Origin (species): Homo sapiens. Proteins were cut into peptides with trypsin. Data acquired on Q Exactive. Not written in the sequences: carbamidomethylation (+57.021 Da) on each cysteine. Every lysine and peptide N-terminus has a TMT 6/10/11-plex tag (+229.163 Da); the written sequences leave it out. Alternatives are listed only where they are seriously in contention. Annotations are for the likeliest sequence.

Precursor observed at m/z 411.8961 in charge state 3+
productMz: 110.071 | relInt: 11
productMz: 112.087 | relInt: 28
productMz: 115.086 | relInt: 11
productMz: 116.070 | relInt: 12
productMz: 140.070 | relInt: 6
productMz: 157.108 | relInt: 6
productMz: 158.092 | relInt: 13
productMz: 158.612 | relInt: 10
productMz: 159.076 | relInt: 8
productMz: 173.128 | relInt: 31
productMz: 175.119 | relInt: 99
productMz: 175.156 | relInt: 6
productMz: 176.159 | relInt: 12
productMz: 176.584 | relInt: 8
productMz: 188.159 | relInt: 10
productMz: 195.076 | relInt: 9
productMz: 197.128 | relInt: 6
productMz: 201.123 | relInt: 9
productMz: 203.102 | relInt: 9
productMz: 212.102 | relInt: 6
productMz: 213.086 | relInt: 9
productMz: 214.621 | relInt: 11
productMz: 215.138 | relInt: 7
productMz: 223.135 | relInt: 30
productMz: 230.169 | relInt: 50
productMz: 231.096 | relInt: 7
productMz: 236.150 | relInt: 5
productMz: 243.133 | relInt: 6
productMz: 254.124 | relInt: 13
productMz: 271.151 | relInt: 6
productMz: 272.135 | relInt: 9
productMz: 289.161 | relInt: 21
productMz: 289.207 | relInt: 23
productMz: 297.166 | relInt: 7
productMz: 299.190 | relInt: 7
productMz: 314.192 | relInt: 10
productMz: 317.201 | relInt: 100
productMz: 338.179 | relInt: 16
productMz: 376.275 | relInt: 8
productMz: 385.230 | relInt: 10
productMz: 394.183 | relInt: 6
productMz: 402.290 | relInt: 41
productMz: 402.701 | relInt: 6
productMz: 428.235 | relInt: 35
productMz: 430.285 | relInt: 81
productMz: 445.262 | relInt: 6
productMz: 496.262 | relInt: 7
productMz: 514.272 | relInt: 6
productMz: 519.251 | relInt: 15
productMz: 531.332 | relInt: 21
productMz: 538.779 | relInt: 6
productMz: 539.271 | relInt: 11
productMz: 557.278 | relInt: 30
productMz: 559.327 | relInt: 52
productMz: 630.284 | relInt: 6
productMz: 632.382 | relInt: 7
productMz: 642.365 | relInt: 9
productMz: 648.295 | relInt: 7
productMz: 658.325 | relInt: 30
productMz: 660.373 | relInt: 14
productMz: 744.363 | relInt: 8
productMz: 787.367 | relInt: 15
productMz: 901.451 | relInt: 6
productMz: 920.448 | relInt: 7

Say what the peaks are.
317.201 = b1, 175.119 = y1, 430.285 = b2, 559.327 = b3, 230.169 = intact tag, 402.290 = a2, 428.235 = y3-NH3, 658.325 = y5-NH3, 223.135 = y3^2, 557.278 = y4-NH3, 112.087 = immonium R-NH3, 289.207 = a1, 531.332 = a3, 338.179 = y5^2, 787.367 = y6-NH3, 660.373 = b4, 158.092 = y1-NH3, 214.621 = y3-NH3^2, 314.192 = y2-NH3, 203.102 = int ET-CO, 642.365 = b4-H2O, 213.086 = int ET-H2O, 231.096 = int ET, 632.382 = a4, 215.138 = int LE-CO, 402.701 = y6^2, 271.151 = int NR, 394.183 = y6-NH3^2, 445.262 = y3, 243.133 = int LE, 157.108 = y1-H2O

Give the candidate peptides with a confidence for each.
- SLETENRR: very high, 99%

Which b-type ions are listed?
b1, b2, b3 and b4.

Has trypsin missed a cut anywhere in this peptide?
1 altogether: after R7.

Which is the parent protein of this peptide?
Keratin, type I cytoskeletal 18 (KRT18, P05783), residues 100 to 107.